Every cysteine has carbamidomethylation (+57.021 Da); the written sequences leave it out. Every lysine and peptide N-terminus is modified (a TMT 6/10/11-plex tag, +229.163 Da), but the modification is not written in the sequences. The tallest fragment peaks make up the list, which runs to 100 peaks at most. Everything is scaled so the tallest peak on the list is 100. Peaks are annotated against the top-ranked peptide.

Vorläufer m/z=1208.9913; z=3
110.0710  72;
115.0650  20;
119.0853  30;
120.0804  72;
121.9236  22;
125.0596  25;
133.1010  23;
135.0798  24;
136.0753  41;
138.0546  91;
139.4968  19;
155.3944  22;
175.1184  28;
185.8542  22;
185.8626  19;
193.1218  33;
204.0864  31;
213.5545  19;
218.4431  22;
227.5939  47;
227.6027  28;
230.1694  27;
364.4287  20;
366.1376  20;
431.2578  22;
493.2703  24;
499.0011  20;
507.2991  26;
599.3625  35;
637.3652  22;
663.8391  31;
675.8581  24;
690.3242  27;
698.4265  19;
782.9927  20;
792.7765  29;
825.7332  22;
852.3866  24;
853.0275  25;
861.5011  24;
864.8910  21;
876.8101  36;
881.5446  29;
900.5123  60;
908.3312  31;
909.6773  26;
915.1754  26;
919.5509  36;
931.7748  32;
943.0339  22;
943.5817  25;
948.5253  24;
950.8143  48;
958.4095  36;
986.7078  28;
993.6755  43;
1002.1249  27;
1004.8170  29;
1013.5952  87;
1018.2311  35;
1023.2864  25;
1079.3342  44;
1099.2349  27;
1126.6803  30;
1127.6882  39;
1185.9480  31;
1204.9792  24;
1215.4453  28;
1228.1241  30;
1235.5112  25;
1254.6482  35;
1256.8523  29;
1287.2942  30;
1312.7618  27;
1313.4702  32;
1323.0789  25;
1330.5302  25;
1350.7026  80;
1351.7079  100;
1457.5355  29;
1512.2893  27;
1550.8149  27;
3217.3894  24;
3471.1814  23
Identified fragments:
175.1184,y1
1350.7026,y13
675.8581,y13++
1550.8149,y15
900.5123,b7
1013.5952,b8
1126.6803,b9
110.0710,Imm-H
120.0804,Imm-F
230.1694,tag ion
1127.6882,b9 isotope
1351.7079,y13 isotope
Peptide call: WGIVSAGLIANDFTTVLSSLPSSEHQVVAVAAR
Assignment confidence: 0.60
Could also be: other (0.40)

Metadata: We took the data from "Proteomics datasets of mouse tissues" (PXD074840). Organism of origin: Mus musculus. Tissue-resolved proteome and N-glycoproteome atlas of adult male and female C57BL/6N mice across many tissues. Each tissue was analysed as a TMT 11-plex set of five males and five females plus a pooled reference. Sample details: strain: C57BL/6N; sex: male and female mixed in TMT set. The peptides result from digestion with trypsin. Acquisition details: instrument Orbitrap Exploris 240, fragmentation HCD.